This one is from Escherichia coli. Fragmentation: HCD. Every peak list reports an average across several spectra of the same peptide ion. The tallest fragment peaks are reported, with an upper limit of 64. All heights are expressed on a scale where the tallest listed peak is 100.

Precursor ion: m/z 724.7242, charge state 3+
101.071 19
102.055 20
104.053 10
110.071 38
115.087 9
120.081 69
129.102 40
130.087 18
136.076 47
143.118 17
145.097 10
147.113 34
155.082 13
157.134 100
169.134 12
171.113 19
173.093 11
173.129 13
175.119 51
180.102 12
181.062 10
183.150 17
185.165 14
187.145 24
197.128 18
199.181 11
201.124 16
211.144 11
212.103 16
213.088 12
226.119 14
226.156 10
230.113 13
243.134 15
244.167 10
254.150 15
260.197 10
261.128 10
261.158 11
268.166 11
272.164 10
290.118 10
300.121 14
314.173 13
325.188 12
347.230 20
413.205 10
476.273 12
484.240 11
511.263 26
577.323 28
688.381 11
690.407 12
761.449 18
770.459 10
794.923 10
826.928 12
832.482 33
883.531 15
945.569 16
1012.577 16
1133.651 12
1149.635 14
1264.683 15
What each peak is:
147.113 → y1
260.197 → y2
347.230 → y3
476.273 → y4
577.323 → y5
690.407 → y6
761.449 → y7
832.482 → y8
945.569 → y9
1133.651 → y11
688.381 → y13²⁺
230.113 → b2
129.102 → y1-H2O
130.087 → y1-NH3
212.103 → b2-H2O
213.088 → b2-NH3
511.263 → b8-H2O²⁺
314.173 → int. ALE
101.071 → immonium Q
102.055 → immonium E
Candidate sequences:
  TQAK[Biotin]AALESTLAAITESLK (confidence 99%)
PTMs: biotinylation on K4
Formula: C94H162N24O32S
Calculated monoisotopic mass: 2171.1508 Da
Explained intensity: 32%
Protein match: DNA-binding protein HU-alpha (hupA, P0ACF0)
Protein positions: 19-37